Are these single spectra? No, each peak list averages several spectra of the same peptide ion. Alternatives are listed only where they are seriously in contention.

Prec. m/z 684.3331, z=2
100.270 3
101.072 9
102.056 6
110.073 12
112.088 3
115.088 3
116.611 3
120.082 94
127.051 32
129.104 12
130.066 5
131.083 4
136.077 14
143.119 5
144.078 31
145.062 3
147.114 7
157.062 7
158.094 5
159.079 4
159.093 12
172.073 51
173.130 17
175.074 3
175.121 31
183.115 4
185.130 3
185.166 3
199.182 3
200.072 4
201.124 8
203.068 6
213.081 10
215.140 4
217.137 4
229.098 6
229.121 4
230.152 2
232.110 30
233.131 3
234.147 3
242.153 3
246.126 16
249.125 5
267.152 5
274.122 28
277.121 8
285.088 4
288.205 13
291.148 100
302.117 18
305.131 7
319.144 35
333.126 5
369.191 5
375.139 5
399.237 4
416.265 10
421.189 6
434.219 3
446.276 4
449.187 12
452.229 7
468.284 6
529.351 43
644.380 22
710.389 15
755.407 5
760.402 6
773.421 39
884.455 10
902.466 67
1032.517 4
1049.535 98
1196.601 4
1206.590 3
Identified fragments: 175.121 -> y1; 288.205 -> y2; 416.265 -> y3; 529.351 -> y4; 644.380 -> y5; 773.421 -> y6; 902.466 -> y7; 1049.535 -> y8; 1196.601 -> y9; 172.073 -> b1; 319.144 -> b2; 158.094 -> y1-NH3; 399.237 -> y3-NH3; 755.407 -> y6-H2O; 884.455 -> y7-H2O; 1032.517 -> y8-NH3; 302.117 -> b2-NH3; 449.187 -> b3-NH3; 144.078 -> a1; 291.148 -> a2; 201.124 -> internal-DL-CO; 229.121 -> internal-DL; 242.153 -> internal-LQ; 249.125 -> internal-FE-CO; 277.121 -> internal-FE; 101.072 -> imm. Q; 102.056 -> imm. E; 112.088 -> imm. R-NH3; 120.082 -> imm. F
Putative peptide: [+57.0215]-NFFEEDLQIR 0.99
Bond coverage: 9 of 9; Order taken from the database: none

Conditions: Sample organism: Escherichia coli. Method used for fragmentation: HCD.